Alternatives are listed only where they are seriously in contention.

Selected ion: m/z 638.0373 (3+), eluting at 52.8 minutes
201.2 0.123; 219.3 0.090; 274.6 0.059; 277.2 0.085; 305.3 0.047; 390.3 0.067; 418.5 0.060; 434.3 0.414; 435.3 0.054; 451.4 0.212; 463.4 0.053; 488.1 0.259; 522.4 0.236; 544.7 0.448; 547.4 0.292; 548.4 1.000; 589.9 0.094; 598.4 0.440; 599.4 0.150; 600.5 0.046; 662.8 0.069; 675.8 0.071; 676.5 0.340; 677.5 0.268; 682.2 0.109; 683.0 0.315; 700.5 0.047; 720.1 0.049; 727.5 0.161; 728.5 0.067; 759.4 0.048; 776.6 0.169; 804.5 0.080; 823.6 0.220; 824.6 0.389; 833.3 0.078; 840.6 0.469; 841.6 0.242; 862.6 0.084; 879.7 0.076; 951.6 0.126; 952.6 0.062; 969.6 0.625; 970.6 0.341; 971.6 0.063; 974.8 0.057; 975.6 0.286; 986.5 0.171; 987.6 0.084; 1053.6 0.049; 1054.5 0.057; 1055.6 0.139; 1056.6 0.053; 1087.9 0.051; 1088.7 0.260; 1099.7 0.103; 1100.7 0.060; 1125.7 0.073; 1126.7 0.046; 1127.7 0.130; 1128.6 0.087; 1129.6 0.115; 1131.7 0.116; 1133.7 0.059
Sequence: [iTRAQ8plex]-LSNGADILFEPK[iTRAQ8plex]
Match probability: 0.99
PTMs: an iTRAQ 8-plex tag on the N-terminus and an iTRAQ 8-plex tag on K12
Error: -1.4 ppm
Explained intensity: 39%
Backbone bonds with an ion: 8 of 11
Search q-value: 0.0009
Protein: Janus kinase and microtubule-interacting protein 1 (Jakmip1, Q3SWS9)
Precursor neutral mass: 1911.090 Da
Order not fixed by the main ion series: S2-G4, A5-D6
Peak identities: 451.4: y1, 548.4: y2, 677.5: y3, 824.6: y4, 418.5: b1, 676.5: b4, 862.6: b6, 975.6: b7, 1088.7: b8, 544.7: b8++, 683.0: b10++, 434.3: y1-NH3, 390.3: a1, 435.3: y1-NH3 iso1

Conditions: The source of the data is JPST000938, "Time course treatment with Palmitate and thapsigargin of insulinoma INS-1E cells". Biological source: Rattus rattus. Conditions of this sample: material: INS-1E insulinoma cells; strain: INS-1E. Digested with trypsin. Setup: LTQ Orbitrap Velos, CID. Fragment tolerance: 0.5 m/z.